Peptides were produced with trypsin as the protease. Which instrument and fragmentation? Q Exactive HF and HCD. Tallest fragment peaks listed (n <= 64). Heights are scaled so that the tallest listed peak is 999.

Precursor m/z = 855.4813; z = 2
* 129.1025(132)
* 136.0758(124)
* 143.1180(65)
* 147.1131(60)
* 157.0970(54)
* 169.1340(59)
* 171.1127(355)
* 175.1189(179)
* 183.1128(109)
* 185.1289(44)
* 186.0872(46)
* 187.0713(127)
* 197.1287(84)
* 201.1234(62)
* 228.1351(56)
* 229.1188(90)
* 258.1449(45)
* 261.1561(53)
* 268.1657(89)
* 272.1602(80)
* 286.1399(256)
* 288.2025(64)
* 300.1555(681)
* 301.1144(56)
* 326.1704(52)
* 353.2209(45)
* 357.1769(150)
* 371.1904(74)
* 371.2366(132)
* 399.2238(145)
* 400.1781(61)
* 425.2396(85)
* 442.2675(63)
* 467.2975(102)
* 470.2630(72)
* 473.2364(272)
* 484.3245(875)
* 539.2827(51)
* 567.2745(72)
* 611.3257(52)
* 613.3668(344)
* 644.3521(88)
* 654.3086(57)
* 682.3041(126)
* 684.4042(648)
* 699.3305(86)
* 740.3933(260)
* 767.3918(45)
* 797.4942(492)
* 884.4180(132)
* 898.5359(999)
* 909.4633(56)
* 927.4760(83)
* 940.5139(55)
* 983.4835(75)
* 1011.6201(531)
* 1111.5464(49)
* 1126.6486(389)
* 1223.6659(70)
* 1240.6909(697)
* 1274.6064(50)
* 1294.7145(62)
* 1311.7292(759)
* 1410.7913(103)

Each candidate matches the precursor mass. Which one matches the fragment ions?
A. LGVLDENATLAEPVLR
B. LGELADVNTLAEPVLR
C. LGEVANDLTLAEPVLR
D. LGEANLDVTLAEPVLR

C fits best.

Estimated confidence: strong
Identified fragments: 143.1180 = a2 | 169.1340 = int PV-CO | 171.1127 = b2 | 175.1189 = y1 | 185.1289 = int LA | 186.0872 = int AN | 187.0713 = int GE | 197.1287 = int PV | 201.1234 = int EV-CO | 229.1188 = int EV | 272.1602 = a3 | 286.1399 = int GEV | 288.2025 = y2 | 300.1555 = b3 | 301.1144 = int AND | 326.1704 = int EPV | 357.1769 = int GEVA | 399.2238 = b4 | 442.2675 = a5 | 467.2975 = y4-NH3 | 470.2630 = b5 | 484.3245 = y4 | 567.2745 = b6-NH3 | 613.3668 = y5 | 682.3041 = b7-NH3 | 684.4042 = y6 | 699.3305 = b7 | 797.4942 = y7 | 898.5359 = y8 | 1011.6201 = y9 | 1126.6486 = y10 | 1223.6659 = y11-NH3 | 1240.6909 = y11 | 1311.7292 = y12 | 1410.7913 = y13